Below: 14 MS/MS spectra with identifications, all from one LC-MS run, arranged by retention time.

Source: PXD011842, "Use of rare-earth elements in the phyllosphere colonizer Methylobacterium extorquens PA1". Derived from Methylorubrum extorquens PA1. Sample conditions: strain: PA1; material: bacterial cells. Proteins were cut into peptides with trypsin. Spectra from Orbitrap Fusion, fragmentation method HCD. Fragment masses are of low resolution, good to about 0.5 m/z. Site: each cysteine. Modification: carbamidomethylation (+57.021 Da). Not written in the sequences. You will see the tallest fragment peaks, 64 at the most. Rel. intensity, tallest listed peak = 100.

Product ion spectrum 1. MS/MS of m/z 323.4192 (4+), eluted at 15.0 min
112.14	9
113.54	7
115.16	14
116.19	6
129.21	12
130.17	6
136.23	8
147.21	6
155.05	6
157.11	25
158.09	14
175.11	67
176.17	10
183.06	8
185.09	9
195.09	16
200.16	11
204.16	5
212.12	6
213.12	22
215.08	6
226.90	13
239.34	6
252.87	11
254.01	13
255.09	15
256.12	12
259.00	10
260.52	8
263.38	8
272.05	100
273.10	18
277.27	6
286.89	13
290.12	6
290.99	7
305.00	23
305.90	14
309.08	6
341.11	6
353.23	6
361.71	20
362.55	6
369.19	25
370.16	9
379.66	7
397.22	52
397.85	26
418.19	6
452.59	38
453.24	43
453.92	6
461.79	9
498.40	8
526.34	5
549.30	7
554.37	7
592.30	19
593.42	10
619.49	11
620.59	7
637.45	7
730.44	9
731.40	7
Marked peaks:
175.11	y1
290.12	y2
453.24	y3
361.71	y5++
397.22	y6++
461.79	y7++
272.05	b2
369.19	b3
185.09	b3++
498.40	b4
157.11	y1-H2O
592.30	y4-NH3
255.09	b2-NH3
129.21	a1
341.11	a3
370.16	b3 isotope
593.42	y4-NH3 isotope
Interpretation: RDPEAIRYDR
Match probability: 99%
Modified residues: none
Elemental formula: C54H87N19O18
Share of listed intensity explained: 47%
Bond coverage: 7 of 9
Species: Methylorubrum extorquens
Precursor neutral mass: 1289.648 Da

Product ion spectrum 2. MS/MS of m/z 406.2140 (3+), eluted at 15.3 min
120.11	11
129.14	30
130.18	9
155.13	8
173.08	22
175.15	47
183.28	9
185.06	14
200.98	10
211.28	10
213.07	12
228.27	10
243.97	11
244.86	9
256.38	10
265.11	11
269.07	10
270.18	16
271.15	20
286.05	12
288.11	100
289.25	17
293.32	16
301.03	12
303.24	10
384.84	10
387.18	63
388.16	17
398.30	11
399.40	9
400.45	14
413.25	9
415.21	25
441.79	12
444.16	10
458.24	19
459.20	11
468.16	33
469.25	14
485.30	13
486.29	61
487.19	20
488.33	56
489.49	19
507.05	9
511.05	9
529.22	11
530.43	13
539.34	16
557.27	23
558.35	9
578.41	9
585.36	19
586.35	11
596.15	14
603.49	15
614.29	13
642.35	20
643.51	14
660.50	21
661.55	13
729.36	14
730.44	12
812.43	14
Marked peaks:
175.15	y1
288.11	y2
488.33	y4
415.21	b3
486.29	b4
557.27	b5
614.29	b6
729.36	b7
468.16	b4-H2O
270.18	y2-H2O or b5-H2O++
387.18	a3 or y3
487.19	b4 isotope
489.49	y4 isotope
558.35	b5 isotope
Interpretation: EREAAGDTVIR
Match probability: 99%
Modified residues: none
Elemental formula: C49H85N17O19
Share of listed intensity explained: 43%
Bond coverage: 7 of 10
Precursor neutral mass: 1215.620 Da

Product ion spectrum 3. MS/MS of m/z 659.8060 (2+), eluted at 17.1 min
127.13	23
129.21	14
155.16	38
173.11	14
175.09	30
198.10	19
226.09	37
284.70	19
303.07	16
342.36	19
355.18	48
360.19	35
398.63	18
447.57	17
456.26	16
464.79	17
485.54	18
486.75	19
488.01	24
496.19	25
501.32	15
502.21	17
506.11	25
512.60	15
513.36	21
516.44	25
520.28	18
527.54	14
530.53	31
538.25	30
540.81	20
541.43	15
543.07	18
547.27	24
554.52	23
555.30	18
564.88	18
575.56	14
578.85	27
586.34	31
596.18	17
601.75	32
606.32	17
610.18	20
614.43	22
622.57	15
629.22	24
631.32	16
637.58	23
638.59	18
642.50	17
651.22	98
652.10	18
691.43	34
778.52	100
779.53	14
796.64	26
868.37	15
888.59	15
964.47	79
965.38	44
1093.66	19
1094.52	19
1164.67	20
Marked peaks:
175.09	y1
303.07	y2
360.19	y3
691.43	y6
778.52	y7
964.47	y8
1093.66	y9
547.27	y9++
1164.67	y10
631.32	y11++
155.16	b2
226.09	b3
355.18	b4
541.43	b5
586.34	y5-H2O
610.18	b6-H2O
127.13	a2
198.10	a3
513.36	a5
651.22	prec-H2O++
779.53	y7 isotope
965.38	y8 isotope
Interpretation: GPAEWSSEDGKR
Match probability: 99%
Modified residues: none
Elemental formula: C55H83N17O21
Share of listed intensity explained: 49%
Bond coverage: 9 of 11
Precursor neutral mass: 1317.597 Da

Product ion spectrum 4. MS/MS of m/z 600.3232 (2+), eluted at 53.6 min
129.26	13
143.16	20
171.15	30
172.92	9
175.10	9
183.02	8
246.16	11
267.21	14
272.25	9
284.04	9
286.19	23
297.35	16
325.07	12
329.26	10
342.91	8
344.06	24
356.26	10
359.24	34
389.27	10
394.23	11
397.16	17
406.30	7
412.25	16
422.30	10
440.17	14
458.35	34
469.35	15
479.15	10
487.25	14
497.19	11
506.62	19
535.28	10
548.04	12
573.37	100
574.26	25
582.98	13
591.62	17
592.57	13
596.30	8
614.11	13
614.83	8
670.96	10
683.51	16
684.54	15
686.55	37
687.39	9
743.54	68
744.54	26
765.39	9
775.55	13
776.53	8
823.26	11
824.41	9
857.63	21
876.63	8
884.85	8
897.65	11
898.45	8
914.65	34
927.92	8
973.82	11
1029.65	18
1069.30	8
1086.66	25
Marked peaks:
175.10	y1
246.16	y2
359.24	y3
458.35	y4
573.37	y5
686.55	y6
344.06	y6++
743.54	y7
857.63	y8
914.65	y9
1029.65	y10
1086.66	y11
171.15	b2
286.19	b3
440.17	b5-NH3
143.16	a2
591.62	prec-H2O++
574.26	y5 isotope
687.39	y6 isotope
744.54	y7 isotope
Interpretation: LGDGNGLDVIAR
Match probability: 99%
Modified residues: none
Elemental formula: C50H86N16O18
Share of listed intensity explained: 54%
Bond coverage: 11 of 11
Precursor neutral mass: 1198.632 Da

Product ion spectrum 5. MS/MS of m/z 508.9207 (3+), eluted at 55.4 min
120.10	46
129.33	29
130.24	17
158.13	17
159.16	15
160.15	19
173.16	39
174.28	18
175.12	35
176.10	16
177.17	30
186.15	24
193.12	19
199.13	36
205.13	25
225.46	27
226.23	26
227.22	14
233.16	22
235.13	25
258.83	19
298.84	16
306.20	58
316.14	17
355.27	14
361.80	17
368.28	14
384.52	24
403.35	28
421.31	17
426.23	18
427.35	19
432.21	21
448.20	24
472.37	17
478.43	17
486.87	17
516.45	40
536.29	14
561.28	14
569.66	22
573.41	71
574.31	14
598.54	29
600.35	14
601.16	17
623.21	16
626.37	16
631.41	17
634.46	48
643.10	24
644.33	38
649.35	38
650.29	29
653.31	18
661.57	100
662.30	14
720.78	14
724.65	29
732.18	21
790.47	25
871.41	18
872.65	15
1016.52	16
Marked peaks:
175.12	y1
403.35	y3
516.45	y4
258.83	y4++
573.41	y5
644.33	y6
472.37	y9++
598.54	y11++
233.16	b2
158.13	y1-NH3
626.37	y6-H2O
205.13	a2
574.31	y5 isotope
Interpretation: MTPHDGELAGLLDR
Match probability: 99%
Modified residues: none
Elemental formula: C64H105N19O22S
Share of listed intensity explained: 23%
Bond coverage: 8 of 13
Precursor neutral mass: 1523.740 Da

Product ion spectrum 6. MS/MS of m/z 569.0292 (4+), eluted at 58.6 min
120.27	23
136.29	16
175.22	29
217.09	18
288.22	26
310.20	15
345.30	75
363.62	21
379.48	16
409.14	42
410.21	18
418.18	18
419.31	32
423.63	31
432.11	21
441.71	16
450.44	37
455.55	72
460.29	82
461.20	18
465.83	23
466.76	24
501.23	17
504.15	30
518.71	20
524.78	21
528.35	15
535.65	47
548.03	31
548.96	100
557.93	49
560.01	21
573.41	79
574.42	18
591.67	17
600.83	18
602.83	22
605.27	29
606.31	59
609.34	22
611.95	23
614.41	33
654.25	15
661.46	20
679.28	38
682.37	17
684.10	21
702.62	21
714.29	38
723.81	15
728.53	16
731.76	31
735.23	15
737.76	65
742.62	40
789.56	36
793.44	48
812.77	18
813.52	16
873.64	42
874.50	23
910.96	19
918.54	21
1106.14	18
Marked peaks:
175.22	y1
288.22	y2
345.30	y3
460.29	y4
573.41	y5
789.56	y7
409.14	b3
465.83	b8++
557.93	b10++
614.41	b11++
679.28	b12++
548.96	b10-H2O++
120.27	imm F
136.29	imm Y
461.20	y4 isotope
574.42	y5 isotope
Interpretation: RHDPYGFGPSLEQSEIDGLR
Match probability: 99%
Modified residues: none
Elemental formula: C99H149N29O33
Share of listed intensity explained: 35%
Bond coverage: 11 of 19
Species: Methylorubrum extorquens
Precursor neutral mass: 2272.088 Da

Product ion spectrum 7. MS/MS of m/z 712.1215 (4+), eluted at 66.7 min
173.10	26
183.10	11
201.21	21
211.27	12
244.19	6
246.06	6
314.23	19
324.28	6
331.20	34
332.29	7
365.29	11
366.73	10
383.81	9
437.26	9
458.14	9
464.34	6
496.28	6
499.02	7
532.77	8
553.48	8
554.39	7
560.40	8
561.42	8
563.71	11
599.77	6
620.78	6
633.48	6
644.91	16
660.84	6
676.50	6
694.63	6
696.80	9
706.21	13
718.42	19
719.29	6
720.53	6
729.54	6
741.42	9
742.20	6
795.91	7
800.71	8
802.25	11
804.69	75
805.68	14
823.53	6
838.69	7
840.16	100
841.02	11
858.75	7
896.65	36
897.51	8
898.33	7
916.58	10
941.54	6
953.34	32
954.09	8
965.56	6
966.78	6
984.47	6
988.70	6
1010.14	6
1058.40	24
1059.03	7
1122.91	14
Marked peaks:
532.77	y9++
718.42	y13++
804.69	y15++
840.16	y16++
560.40	y16+++
896.65	y17++
953.34	y18++
201.21	b2
314.23	b3
941.54	b9
741.42	b15++
244.19	y2-H2O
183.10	b2-H2O
696.80	b14-H2O++
173.10	a2
1058.40	y20++ or b21-H2O++
Interpretation: SLLCEGAPILIAGDANADRPVLHEASR
Match probability: 99%
Modified residues: only the fixed ones
Elemental formula: C121H201N37O40S
Share of listed intensity explained: 50%
Bond coverage: 9 of 26
Precursor neutral mass: 2844.457 Da

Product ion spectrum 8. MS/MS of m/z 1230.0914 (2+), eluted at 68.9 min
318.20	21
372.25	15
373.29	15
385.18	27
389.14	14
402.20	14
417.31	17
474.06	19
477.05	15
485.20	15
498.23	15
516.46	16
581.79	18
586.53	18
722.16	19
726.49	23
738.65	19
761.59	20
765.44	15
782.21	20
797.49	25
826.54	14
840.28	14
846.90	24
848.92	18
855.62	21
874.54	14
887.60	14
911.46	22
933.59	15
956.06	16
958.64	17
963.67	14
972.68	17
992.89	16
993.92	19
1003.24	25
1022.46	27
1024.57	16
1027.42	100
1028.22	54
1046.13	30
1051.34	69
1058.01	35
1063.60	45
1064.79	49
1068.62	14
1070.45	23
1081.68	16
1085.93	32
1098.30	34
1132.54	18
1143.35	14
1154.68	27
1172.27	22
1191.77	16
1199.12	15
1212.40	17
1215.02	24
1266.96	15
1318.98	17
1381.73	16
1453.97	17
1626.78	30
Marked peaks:
373.29	y3
726.49	y6
797.49	y7
1024.57	y9
1381.73	y12
1626.78	y15
972.68	y18++
318.20	b3
417.31	b4
516.46	b5
498.23	b5-H2O
Interpretation: VAFVVSTEGGMDIEQVAHDTPEK
Match probability: 99%
Modified residues: none
Elemental formula: C106H167N27O38S
Share of listed intensity explained: 15%
Bond coverage: 9 of 22
Species: Methylorubrum extorquens
Precursor neutral mass: 2458.168 Da

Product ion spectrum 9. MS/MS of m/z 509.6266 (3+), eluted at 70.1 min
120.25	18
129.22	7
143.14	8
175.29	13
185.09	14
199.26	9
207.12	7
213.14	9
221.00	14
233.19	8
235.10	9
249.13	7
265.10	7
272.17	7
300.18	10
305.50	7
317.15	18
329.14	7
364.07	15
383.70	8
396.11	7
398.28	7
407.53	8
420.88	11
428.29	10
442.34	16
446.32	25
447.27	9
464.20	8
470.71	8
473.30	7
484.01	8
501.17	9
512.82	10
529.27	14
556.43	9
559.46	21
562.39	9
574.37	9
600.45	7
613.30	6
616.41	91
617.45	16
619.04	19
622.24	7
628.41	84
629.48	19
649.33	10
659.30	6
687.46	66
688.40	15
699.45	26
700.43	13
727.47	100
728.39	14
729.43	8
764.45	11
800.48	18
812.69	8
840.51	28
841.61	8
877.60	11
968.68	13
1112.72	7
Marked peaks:
175.29	y1
317.15	y3
446.32	y4
559.46	y5
616.41	y6
687.46	y7
800.48	y8
329.14	b3
442.34	b4
529.27	b5
628.41	b6
727.47	b7
840.51	b8
420.88	b8++
968.68	b10
428.29	y4-H2O
129.22	a1
447.27	y4 isotope
617.45	y6 isotope
629.48	b6 isotope
688.40	y7 isotope
728.39	b7 isotope
841.61	b8 isotope
Interpretation: RGDLSVVLAGIEAAR
Match probability: 99%
Modified residues: none
Elemental formula: C65H115N21O21
Share of listed intensity explained: 61%
Bond coverage: 11 of 14
Species: Methylorubrum extorquens
Precursor neutral mass: 1525.858 Da

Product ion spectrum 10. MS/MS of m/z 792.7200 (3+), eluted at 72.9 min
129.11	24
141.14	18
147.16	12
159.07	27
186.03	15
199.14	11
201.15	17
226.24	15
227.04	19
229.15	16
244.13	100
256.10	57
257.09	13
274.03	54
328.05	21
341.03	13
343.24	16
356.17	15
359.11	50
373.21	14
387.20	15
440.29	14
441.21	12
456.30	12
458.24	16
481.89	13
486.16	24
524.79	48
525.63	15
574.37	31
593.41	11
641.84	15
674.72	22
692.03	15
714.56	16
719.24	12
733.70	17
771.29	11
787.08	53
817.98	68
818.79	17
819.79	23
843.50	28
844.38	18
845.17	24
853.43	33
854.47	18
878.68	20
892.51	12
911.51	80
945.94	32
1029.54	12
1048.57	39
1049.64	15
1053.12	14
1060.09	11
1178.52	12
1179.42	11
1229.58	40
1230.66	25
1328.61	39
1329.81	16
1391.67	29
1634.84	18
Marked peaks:
593.41	y5
854.47	y7
911.51	y8
456.30	y8++
1048.57	y9
524.79	y9++
574.37	y10++
674.72	y12++
1060.09	y18++
714.56	b6
843.50	b7
1029.54	b8
1229.58	b10
1328.61	b11
733.70	b12++
892.51	b15++
1053.12	b18++
356.17	b3-NH3 or y3-NH3
373.21	b3 or y3
787.08	prec-H2O+++
159.07	imm W
844.38	b7 isotope
1049.64	y9 isotope
1230.66	b10 isotope
1329.81	b11 isotope
Interpretation: TRDDLLEWAEVHGNFYGTPR
Match probability: 99%
Modified residues: none
Elemental formula: C106H154N30O33
Share of listed intensity explained: 41%
Bond coverage: 10 of 19
Species: Methylorubrum extorquens
Precursor neutral mass: 2375.138 Da

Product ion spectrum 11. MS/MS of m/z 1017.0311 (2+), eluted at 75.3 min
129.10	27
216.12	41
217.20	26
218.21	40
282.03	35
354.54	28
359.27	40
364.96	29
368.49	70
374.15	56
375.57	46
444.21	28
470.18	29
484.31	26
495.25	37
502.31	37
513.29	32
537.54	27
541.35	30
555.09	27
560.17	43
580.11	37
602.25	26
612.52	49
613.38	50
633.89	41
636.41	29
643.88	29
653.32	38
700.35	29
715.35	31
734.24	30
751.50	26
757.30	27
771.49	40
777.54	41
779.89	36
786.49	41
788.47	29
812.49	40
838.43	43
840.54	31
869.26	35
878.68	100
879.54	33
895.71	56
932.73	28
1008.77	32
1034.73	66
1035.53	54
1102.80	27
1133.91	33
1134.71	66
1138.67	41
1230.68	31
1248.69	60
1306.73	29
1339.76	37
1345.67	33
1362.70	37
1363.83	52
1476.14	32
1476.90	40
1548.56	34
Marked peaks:
218.21	y2
374.15	y4
359.27	b3
602.25	b5
786.49	b7
129.10	y1-H2O
470.18	b4-NH3
Interpretation: MINQDAIDLFNRVEVGAK
Match probability: 90%
Modified residues: none
Elemental formula: C88H145N25O28S
Share of listed intensity explained: 11%
Bond coverage: 5 of 17
Precursor neutral mass: 2032.048 Da

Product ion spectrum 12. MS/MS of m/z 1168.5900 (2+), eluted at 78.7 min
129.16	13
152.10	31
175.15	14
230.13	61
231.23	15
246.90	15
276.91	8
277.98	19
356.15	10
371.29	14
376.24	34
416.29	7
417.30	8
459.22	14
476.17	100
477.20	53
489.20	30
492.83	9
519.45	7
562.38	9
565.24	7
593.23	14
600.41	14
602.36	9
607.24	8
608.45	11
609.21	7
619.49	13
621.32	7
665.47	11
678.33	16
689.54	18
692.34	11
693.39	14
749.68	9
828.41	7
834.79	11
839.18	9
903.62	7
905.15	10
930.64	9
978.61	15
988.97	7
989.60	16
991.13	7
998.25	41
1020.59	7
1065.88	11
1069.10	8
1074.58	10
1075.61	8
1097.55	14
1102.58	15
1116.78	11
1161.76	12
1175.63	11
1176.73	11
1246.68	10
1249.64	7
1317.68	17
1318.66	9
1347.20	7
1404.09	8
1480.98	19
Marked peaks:
175.15	y1
376.24	y3
489.20	y4
602.36	y5
689.54	y6
903.62	y8
1074.58	y10
1175.63	y11
1246.68	y12
1317.68	y13
1480.98	y14
998.25	y20++
1161.76	b12
988.97	y20-H2O++
828.41	a9
1075.61	y10 isotope
1318.66	y13 isotope
Interpretation: ILDPSSGDAYAATGNTLSIISNR
Match probability: 99%
Modified residues: none
Elemental formula: C99H162N28O37
Share of listed intensity explained: 27%
Bond coverage: 12 of 22
Precursor neutral mass: 2335.165 Da

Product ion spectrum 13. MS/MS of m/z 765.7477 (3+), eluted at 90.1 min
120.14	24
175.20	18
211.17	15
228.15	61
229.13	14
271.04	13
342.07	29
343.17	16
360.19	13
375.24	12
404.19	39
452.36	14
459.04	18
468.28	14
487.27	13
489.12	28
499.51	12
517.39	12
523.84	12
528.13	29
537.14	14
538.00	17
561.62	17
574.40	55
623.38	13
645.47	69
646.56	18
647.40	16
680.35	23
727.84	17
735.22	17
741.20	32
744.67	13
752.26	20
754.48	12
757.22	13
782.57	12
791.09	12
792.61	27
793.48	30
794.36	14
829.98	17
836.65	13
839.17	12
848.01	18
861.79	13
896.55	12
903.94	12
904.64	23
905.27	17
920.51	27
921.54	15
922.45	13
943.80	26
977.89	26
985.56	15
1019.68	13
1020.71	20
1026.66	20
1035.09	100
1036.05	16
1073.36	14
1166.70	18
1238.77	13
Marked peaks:
175.20	y1
404.19	y4
517.39	y5
574.40	y6
645.47	y7
792.61	y8
920.51	y9
1019.68	y10
1166.70	y11
741.20	y14++
903.94	y17++
977.89	y18++
228.15	b2
342.07	b3
489.12	b4
861.79	b15++
211.17	b2-NH3
120.14	imm F
646.56	y7 isotope
921.54	y9 isotope
Interpretation: VQNFINVDKAFVQFAGLTAGR
Match probability: 99%
Modified residues: none
Elemental formula: C105H163N29O29
Share of listed intensity explained: 41%
Bond coverage: 13 of 20
Species: Methylorubrum extorquens
Precursor neutral mass: 2294.221 Da

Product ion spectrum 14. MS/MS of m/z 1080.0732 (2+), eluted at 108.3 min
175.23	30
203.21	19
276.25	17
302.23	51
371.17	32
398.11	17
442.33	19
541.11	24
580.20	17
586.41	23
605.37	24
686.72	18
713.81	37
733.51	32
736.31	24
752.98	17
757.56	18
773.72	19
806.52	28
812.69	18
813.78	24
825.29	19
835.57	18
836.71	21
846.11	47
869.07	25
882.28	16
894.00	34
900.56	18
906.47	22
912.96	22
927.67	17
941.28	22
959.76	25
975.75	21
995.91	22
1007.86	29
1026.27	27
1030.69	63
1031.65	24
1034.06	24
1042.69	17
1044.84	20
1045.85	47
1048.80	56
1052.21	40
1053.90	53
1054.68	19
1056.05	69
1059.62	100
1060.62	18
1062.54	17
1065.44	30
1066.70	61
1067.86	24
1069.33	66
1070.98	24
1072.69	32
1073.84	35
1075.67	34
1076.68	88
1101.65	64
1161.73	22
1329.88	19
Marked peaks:
175.23	y1
276.25	y2
605.37	y5
733.51	y6
959.76	y8
1030.69	y9
1101.65	y10
1329.88	y12
1044.84	y20++
203.21	b2
302.23	b3
1070.98	prec-H2O++
1031.65	y9 isotope
Interpretation: AMVLSADAAEVAALIQSELTR
Match probability: 99%
Modified residues: none
Elemental formula: C92H159N25O32S
Share of listed intensity explained: 21%
Bond coverage: 11 of 20
Species: Methylorubrum extorquens
Precursor neutral mass: 2158.132 Da